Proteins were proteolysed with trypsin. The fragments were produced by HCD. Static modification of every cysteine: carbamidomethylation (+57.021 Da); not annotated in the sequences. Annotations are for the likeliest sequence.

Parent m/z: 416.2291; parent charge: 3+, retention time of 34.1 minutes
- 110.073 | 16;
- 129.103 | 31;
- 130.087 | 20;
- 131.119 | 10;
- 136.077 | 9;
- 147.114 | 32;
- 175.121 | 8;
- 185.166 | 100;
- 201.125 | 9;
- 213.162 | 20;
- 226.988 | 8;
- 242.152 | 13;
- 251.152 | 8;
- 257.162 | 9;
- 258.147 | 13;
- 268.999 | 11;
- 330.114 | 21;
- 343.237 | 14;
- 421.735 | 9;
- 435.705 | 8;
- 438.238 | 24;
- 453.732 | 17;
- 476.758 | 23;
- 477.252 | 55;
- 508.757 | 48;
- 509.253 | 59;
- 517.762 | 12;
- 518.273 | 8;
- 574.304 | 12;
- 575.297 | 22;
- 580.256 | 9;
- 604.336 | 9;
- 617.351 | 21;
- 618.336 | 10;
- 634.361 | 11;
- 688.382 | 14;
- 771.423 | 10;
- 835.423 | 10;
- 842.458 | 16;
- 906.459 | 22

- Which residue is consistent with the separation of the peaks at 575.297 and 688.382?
  The separation is 113.085, consistent with leucine or isoleucine (L/I) at residue mass 113.084.

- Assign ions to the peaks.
  y1 +K (147.11), y3 +YQ (438.24), y4 +H (575.30), y5 +L (688.38), y6 +M[+15.9949] (835.42), y7 +A (906.46), y7^2 (453.73), y8^2 +Q (517.76), y9^2 +L (574.30), b2 +VL (213.16), y1-18 (129.10), y1-17 (130.09), y2-18 (257.16), y2-17 (258.15), y6-64 (771.42), y7-64 (842.46), y7-64^2 (421.74), y8-17^2 (509.25), a2 (185.17), internal-LQ (242.15), internal-LH (251.15), imm(H) (110.07), imm(Y) (136.08)

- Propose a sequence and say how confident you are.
  VLQAM[+15.9949]LHYQK
How sure: 99%

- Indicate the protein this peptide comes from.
  Disheveled-associated activator of morphogenesis 1 (DAAM1, Q9Y4D1), residues 240 to 249.

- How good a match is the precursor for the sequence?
  The calculated m/z is 416.2253, so the error is +9.2 ppm.

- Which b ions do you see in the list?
  b2.